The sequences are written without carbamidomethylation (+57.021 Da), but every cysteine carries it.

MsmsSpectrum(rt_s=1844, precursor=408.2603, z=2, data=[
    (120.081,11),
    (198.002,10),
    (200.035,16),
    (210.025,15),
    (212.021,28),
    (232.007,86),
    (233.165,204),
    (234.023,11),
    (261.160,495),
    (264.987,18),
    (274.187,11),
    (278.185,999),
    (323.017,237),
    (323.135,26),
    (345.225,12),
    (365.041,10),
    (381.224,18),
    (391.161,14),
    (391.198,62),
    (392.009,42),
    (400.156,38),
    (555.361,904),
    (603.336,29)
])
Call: FLPIAVR [0.75]; or anything else [0.25]
Precursor neutral mass: 814.506 Da
Fragment ions:
m/z 120.081: imm. F
m/z 233.165: a2
m/z 261.160: b2
m/z 274.187: y2
m/z 278.185: y5^2+
m/z 345.225: y3
m/z 555.361: y5

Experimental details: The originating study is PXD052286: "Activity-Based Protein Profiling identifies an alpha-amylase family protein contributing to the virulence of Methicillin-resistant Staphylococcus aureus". Material from Staphylococcus aureus was analysed. Live cells labelled with biotinylated probes (2 µM) or DMSO, lysed in RIPA, streptavidin enrichment, on-bead trypsin digestion, C18 cleanup; nanoLC C18 60 min gradient, Orbitrap Exploris 480 DDA Top20; Proteome Discoverer 2.5. Cleaved with trypsin. Fragmentation type: CID.